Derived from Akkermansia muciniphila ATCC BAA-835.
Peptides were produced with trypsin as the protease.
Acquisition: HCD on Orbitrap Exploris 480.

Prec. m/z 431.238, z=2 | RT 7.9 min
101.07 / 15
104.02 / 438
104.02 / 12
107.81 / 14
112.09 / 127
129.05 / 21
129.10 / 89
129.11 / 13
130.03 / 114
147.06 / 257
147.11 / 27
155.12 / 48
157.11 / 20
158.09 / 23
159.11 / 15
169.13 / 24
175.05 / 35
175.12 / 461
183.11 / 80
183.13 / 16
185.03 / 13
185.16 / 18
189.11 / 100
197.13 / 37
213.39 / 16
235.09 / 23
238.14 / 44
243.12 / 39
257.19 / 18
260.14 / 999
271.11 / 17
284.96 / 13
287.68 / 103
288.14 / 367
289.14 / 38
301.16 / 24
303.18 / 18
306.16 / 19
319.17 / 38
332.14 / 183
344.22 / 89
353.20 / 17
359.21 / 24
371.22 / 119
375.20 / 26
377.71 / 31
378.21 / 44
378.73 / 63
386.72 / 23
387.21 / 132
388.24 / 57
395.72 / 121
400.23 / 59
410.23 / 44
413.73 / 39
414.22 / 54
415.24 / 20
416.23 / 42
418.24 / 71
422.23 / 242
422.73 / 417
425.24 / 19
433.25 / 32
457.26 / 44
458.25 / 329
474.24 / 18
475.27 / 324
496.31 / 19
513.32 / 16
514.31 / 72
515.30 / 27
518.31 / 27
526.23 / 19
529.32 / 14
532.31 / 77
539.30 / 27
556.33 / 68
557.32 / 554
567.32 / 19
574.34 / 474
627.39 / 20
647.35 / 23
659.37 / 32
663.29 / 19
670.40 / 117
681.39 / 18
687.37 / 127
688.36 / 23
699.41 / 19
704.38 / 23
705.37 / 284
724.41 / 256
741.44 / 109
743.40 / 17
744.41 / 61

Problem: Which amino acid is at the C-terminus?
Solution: R (arginine).

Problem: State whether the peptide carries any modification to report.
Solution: Yes, the following: propionamide on C1.

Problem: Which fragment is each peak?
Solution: 260.14 -> a2; 557.32 -> y5-NH3; 574.34 -> y5; 175.12 -> y1; 422.73 -> prec-NH3++; 288.14 -> b2; 458.25 -> y4-NH3; 475.27 -> y4; 147.06 -> a1; 422.23 -> prec-H2O++; 387.21 -> b3; 112.09 -> imm R-NH3; 371.22 -> y3-NH3; 670.40 -> y6-NH3; 287.68 -> y5++; 344.22 -> y6++; 556.33 -> y5-H2O; 400.23 -> VSGR internal; 388.24 -> y3; 238.14 -> y4++; 457.26 -> y4-H2O; 359.21 -> a3; 301.16 -> SGR internal; 158.09 -> y1-NH3; 157.11 -> y1-H2O; 474.24 -> b4; 129.11 -> imm R

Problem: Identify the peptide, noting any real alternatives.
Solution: C[+71.0371]LVSGRR
Conf.: 0.90